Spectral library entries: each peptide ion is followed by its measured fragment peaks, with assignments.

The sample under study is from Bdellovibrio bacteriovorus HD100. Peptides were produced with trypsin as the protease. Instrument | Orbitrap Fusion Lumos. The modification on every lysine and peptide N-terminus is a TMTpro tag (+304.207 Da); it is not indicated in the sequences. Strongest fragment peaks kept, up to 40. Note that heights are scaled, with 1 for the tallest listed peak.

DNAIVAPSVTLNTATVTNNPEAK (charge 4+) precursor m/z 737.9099
216.097 [0.07] int(NT)
226.821 [0.33]
227.102 [0.06] int(PE)
266.149 [0.08] int(PSV-H2O)
284.160 [0.05] int(PSV)
355.196 [0.05] int(VAPS)
359.706 [0.24]
365.723 [0.10] y4-H2O++
367.197 [0.20]
370.173 [0.04]
374.729 [0.30] y4++
385.207 [0.09] int(PSVT)
409.239 [0.20]
414.723 [0.05]
420.240 [0.07] b1
444.758 [0.08]
451.319 [0.36] y1
480.281 [0.06]
522.355 [0.47] y2
534.284 [0.14] b2
577.327 [0.08] a3
605.320 [0.97] b3
612.335 [0.04] int(PSVTLN)
633.389 [0.06] y3-H2O
651.398 [0.17] y3
690.411 [0.09] a4
717.403 [0.05]
718.403 [1.00] b4
730.441 [0.05] y4-H2O
748.450 [0.79] y4
817.471 [0.51] b5
862.494 [0.10] y5
867.456 [0.05]
888.508 [0.62] b6
976.540 [0.07] y6
1077.587 [0.11] y7
1277.704 [0.05] y9
1315.738 [0.04]
1318.753 [0.05]
2981.397 [0.08]
Est. probability: 99%

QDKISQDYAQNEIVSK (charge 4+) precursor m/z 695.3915
226.812 [0.08]
226.828 [0.14]
230.169 [0.12]
305.214 [0.11] tag ion
376.251 [0.21]
447.288 [0.16]
451.319 [0.26] y1
490.804 [0.11] b3++
538.351 [0.45] y2
546.356 [0.14]
547.349 [0.33] b4++
580.361 [0.19]
590.861 [0.09] b5++
637.419 [0.34] y3
654.890 [0.08] b6++
677.019 [0.11]
686.404 [0.09]
712.404 [0.40] b7++
750.501 [0.09] y4
793.936 [0.23] b8++
808.450 [0.09]
809.456 [0.18]
810.457 [0.20]
829.455 [0.20] b9++
843.456 [0.12]
844.461 [0.15]
893.481 [0.10] b10++
938.494 [0.07]
939.498 [0.09]
943.529 [0.09]
950.504 [0.07] b11++
1014.567 [0.18]
1015.027 [0.09] b12++
1085.602 [0.11]
1157.639 [0.08]
1160.648 [0.10]
1228.675 [0.68]
1229.676 [1.00]
1232.684 [0.61]
1234.692 [0.61]
Est. probability: 99%